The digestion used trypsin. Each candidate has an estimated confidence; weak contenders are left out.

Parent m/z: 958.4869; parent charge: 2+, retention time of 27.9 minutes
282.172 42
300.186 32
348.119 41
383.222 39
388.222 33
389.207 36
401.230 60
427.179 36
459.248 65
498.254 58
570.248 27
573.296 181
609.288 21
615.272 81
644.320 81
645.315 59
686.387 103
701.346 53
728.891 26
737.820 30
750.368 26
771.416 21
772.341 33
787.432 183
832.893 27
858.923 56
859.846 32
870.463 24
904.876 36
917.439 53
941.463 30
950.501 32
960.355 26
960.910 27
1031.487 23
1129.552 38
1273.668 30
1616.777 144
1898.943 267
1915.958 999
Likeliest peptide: VTVTNEGNTNVTLNAPSGK
P(correct): 90%
Modified residues: none; Molecular formula: C79H134N24O31; Matched intensity: 63%; Backbone bonds with an ion: 8 of 18; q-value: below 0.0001; Neutral mass: 1914.959 Da; Order not shown by the fragments: V1-V3, T4-E6, N8-V11, P16-K19
Fragment assignments:
m/z 300.186: b3
m/z 383.222: b4-H2O
m/z 388.222: y4
m/z 459.248: y5
m/z 498.254: b5-NH3
m/z 573.296: y6
m/z 644.320: b6
m/z 686.387: y7
m/z 701.346: b7
m/z 787.432: y8
m/z 1129.552: b11
m/z 1616.777: y16
m/z 1915.958: precursor